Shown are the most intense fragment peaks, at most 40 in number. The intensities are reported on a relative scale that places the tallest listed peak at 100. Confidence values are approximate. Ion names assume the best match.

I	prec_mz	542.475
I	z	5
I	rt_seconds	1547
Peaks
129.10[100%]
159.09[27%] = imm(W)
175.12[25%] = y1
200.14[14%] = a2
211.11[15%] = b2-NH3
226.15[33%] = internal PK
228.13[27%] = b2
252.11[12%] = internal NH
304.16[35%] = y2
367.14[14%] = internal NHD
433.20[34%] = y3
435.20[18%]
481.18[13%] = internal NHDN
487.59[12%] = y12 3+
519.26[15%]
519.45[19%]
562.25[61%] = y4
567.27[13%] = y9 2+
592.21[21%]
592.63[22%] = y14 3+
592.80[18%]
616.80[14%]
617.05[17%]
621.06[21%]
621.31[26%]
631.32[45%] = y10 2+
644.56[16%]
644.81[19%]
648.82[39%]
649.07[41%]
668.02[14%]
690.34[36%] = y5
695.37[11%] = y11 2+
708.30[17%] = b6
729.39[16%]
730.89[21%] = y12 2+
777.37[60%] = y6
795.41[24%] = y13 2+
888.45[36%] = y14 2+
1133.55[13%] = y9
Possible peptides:
  VQNHDNPKWEAKKENISKEEER (high)
Modifications: none
Calculated monoisotopic mass: 2707.3314 Da
Backbone bonds with an ion: 14 of 21
Protein match: Iron-sulfur clusters transporter ABCB7, mitochondrial (ABCB7, O75027)
Precursor neutral mass: 2707.339 Da

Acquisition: Organism(s): Homo sapiens. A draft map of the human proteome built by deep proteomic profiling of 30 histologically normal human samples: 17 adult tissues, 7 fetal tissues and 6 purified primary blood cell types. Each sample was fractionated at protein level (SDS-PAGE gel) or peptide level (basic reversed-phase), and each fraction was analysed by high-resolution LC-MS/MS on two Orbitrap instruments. Digestion enzyme: trypsin. Peptide fragmentation: HCD.